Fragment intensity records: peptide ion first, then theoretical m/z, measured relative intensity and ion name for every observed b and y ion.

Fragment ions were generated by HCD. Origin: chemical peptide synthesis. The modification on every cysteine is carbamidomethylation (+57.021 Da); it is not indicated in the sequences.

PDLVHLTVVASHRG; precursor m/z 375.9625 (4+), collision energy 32
<pre>
185.10(80) y(3)²⁺
213.09(310) b(2)
228.62(160) y(4)²⁺
232.14(120) y(2)
281.65(230) b(5)²⁺
313.67(60) y(6)²⁺
326.17(260) b(3)
338.19(120) b(6)²⁺
369.20(390) y(3)
388.72(290) b(7)²⁺
425.24(100) b(4)
456.23(789) y(4)
527.27(999) y(5)
562.30(140) b(5)
626.34(410) y(6)
675.38(60) b(6)
725.41(120) y(7)
776.43(60) b(7)
826.45(90) y(8)
</pre>

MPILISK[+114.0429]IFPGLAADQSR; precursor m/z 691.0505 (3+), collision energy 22
<pre>
229.10(50) b(2)
262.15(10) y(2)
342.18(120) b(3)
390.21(40) y(3)
455.27(130) b(4)
457.74(999) y(9)²⁺
505.24(90) y(4)
505.81(40) b(8)²⁺
531.27(340) y(10)²⁺
568.35(340) b(5)
576.27(190) y(5)
579.34(320) b(9)²⁺
587.81(10) y(11)²⁺
627.87(70) b(10)²⁺
647.31(220) y(6)
655.38(50) b(6)
656.38(60) b(11)²⁺
708.88(60) y(12)²⁺
712.92(150) b(12)²⁺
748.44(120) b(13)²⁺
752.40(150) y(13)²⁺
760.39(60) y(7)
783.96(30) b(14)²⁺
808.94(190) y(14)²⁺
817.42(110) y(8)
841.47(20) b(15)²⁺
865.48(150) y(15)²⁺
897.52(40) b(7)
914.47(979) y(9)
922.03(120) y(16)²⁺
970.55(120) y(17)²⁺
1010.61(160) b(8)
1061.54(110) y(10)
1157.68(290) b(9)
</pre>

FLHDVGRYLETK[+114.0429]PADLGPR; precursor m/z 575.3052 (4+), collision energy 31
<pre>
175.12(30) y(1)
261.16(60) b(2)
272.17(30) y(2)
329.19(250) y(3)
363.20(430) y(7)²⁺
398.22(120) b(3)
442.28(420) y(4)
484.27(30) y(8)²⁺
494.75(30) b(8)²⁺
513.25(70) b(4)
525.28(60) b(12)³⁺
551.30(60) b(9)²⁺
557.30(509) y(5)
557.63(30) b(13)³⁺
562.97(10) y(14)³⁺
581.31(50) b(14)³⁺
612.31(50) b(5)
615.82(170) b(10)²⁺
619.65(40) b(15)³⁺
628.34(210) y(6)
657.34(290) b(16)³⁺
666.34(220) b(11)²⁺
676.35(20) b(17)³⁺
680.02(220) y(17)³⁺
725.39(999) y(7)
737.39(20) y(12)²⁺
787.41(110) b(12)²⁺
825.44(20) b(7)
871.45(20) b(14)²⁺
893.48(20) y(15)²⁺
951.00(40) y(16)²⁺
988.50(20) b(8)
1101.58(20) b(9)
1230.63(20) b(10)
1331.67(20) b(11)
</pre>